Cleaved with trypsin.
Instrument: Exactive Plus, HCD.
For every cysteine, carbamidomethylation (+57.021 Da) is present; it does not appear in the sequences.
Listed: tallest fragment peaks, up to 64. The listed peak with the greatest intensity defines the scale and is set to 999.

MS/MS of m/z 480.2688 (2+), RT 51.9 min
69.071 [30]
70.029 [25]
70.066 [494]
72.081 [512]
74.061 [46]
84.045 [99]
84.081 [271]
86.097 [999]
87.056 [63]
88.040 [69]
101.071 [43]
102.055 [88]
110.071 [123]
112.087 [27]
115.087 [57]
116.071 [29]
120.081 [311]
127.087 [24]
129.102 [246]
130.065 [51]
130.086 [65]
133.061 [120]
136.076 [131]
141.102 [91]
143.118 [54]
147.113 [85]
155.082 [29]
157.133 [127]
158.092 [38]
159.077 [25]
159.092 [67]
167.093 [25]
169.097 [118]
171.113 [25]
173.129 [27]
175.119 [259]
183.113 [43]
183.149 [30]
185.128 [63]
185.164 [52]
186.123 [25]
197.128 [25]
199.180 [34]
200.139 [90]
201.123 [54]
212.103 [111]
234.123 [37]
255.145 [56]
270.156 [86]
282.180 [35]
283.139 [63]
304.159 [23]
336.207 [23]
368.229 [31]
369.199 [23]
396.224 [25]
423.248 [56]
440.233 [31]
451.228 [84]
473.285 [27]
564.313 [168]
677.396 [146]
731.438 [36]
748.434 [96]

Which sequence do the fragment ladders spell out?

The precursor is at m/z 480.2688, its charge is 2+, and its neutral mass is 958.523 Da.

y series from the C-terminal end, starting value H2O + H+ (19.018):
y1 175.119: +156.101 = R
y2 304.159: +129.040 = E
y3 451.228: +147.069 = F
y4 564.313: +113.085 = L/I
y5 677.396: +113.083 = L/I
y6 748.434: +71.038 = A
Intact peptide (MH+) less the final y ion: 211.10 = a gap, perhaps N + P

b ladder, read from the N-terminal end, beginning with a proton (1.007):
b? 212.103: +211.096 = a gap, perhaps N + P
b? 283.139: +71.036 = A
b? 396.224: +113.085 = L/I

So far the sequence reads {211.096}ALLFER, with masses in place of the unread parts. Any L could be I.

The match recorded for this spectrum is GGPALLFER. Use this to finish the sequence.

Gap 211.096 -> GGP (211.096)
Peptide mass: 958.524 Da (calculated).

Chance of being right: 0.99
Ion assignments: 70.066 imm P | 84.045 imm E-H2O | 86.097 imm L/I | 87.056 a2 | 102.055 imm E | 112.087 imm R-NH3 | 120.081 imm F | 127.087 GP-CO internal | 141.102 PA-CO internal | 155.082 GP internal | 157.133 AL-CO internal | 158.092 y1-NH3 | 169.097 PA internal | 175.119 y1 | 185.128 AL internal | 212.103 b3 | 255.145 a4 | 282.180 PAL internal | 283.139 b4 | 304.159 y2 | 368.229 a5 | 396.224 b5 | 423.248 y7^2 | 451.228 y3 | 564.313 y4 | 677.396 y5 | 748.434 y6